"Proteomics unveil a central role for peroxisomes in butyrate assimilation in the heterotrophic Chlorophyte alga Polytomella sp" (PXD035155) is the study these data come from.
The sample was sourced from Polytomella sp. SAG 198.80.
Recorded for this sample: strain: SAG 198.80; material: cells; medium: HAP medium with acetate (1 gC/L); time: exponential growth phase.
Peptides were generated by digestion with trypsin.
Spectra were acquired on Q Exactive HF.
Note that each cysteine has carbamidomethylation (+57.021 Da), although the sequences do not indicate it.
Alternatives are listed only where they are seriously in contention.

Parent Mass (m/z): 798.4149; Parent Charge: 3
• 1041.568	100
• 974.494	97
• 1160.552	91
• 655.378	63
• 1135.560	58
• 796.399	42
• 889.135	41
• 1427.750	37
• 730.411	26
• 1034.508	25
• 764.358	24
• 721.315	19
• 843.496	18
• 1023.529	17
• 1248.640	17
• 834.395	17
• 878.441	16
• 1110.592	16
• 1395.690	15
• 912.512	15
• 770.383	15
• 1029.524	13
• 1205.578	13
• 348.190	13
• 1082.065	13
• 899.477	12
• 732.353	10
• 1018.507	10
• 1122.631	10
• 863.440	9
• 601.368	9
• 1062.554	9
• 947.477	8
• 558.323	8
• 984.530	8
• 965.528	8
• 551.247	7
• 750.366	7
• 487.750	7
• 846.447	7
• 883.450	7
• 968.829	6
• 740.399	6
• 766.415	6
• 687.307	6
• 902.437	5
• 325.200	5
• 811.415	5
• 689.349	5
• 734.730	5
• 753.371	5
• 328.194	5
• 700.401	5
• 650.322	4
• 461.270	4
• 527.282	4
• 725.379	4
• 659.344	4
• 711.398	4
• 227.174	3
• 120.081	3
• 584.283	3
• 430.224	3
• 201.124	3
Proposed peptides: unidentified
Precursor neutral mass: 2392.223 Da